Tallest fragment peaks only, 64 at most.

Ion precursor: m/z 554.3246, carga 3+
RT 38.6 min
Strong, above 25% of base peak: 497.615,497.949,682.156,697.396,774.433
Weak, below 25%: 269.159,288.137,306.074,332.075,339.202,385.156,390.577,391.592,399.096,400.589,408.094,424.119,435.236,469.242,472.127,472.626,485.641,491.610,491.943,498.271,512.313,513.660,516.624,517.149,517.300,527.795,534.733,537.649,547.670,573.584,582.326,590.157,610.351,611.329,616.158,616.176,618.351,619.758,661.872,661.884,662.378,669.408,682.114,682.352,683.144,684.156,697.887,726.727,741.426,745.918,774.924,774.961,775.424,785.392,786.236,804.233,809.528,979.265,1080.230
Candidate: IGPASQGLQKVLEALH (probable)
PTMs: none | Share of listed intensity explained: 42% | Bonds covered: 8 of 15 | Protein: Carbonic anhydrase 2 (Ca2, P00920) | Protein positions: 149-164 | Organism: Mus musculus | Observed mass: 1659.952 Da
Fragment matches: 497.95 = y14(3+) isotope | 497.62 = y14(3+) | 774.43 = y15(2+) | 697.40 = y13(2+) | 662.38 = y12(2+) isotope | 582.33 = y5 | 516.62 = y15(3+) | 661.87 = y12(2+) | 745.92 = y14(2+) | 469.24 = y4 | 269.16 = y2 | 339.20 = b4 | 618.35 = y11(2+) | 517.30 = y9-NH3(2+)

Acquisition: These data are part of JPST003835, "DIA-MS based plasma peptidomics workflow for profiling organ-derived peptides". The sample analysed here came from Mus musculus. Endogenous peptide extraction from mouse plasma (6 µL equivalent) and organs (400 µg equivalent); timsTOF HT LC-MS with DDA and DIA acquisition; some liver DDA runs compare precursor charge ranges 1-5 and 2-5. The sample: material: kidney; extract: endogenous peptide extract. No protease was used to prepare these peptides. The instrument used was timsTOF HT.